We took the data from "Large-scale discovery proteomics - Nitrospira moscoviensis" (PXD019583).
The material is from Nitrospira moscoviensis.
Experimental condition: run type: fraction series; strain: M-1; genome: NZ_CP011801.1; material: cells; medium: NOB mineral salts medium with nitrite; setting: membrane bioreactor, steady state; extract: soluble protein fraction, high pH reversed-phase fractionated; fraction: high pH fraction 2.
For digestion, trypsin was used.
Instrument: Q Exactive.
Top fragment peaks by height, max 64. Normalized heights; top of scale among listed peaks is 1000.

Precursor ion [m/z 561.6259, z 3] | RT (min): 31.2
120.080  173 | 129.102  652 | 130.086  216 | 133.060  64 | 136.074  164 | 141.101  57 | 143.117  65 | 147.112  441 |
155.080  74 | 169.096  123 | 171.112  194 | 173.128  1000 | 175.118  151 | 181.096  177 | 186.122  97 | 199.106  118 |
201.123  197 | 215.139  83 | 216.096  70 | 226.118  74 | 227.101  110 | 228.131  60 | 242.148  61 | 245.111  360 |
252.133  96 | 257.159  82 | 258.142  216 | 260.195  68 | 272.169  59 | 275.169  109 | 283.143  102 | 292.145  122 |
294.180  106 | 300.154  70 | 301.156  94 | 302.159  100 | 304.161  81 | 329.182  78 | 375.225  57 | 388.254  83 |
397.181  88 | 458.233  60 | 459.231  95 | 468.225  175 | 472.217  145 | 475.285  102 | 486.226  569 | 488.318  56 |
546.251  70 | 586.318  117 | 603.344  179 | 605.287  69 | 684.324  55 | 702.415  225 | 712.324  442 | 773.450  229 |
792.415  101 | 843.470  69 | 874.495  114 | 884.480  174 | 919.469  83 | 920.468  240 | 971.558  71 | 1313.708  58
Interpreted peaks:
147.112	y1
275.169	y2
388.254	y3
475.285	y4
603.344	y5
702.415	y6
773.450	y7
874.495	y8
971.558	y9
486.226	b6
292.145	b7^2
712.324	b8
129.102	y1-H2O
130.086	y1-NH3
257.159	y2-H2O
258.142	y2-NH3
586.318	y5-NH3
397.181	b5-H2O
283.143	b7-H2O^2
458.233	a6
684.324	a8
226.118	internal GAP
329.182	internal QSL
Sequence: DGGKGAPEPTAVQSLQK
Confidence: firm
Elemental formula: C71H119N21O26 | Theoretical neutral mass: 1681.8635 Da | Intensity explained: 45% | Cleavages seen: 11 of 16 | Species: Nitrospira moscoviensis